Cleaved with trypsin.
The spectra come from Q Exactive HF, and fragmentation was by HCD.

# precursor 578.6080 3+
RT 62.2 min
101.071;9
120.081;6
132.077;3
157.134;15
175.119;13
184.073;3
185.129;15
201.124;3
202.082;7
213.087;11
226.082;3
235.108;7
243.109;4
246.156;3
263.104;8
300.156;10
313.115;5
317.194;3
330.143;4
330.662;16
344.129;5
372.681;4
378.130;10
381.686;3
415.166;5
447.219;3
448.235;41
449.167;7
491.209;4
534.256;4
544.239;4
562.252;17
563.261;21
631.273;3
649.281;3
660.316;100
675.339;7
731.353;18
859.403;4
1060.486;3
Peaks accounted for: y1 +R (175.119), y2 +A (246.156), y3 +A (317.194), y4 +M (448.235), y5 +D (563.261), y6 +P (660.316), y6++ (330.662), y7 +A (731.353), y8 +Q (859.403), y10 +SN (1060.486), b2 +IA (185.129), b3 +D (300.156), b5-NH3 (544.239), a2 (157.134), internal SN-H2O (184.073), internal LS (201.124), internal SN (202.082), internal PD (213.087), internal DF-CO (235.108), internal NQ (243.109), internal DF (263.104), internal SNQ (330.143), internal PDM (344.129), internal APDM (415.166), Q immonium (101.071), F immonium (120.081)
Possible identities:
  IADFNLSNQAPDMAAR (prob. 0.90)
Modified residues: none
Formula: C73H116N22O25S
Monoisotopic mass: 1732.8203 Da
Explained intensity: 82%
Cleavages seen: 11 of 15
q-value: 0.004
Measured neutral mass: 1732.802 Da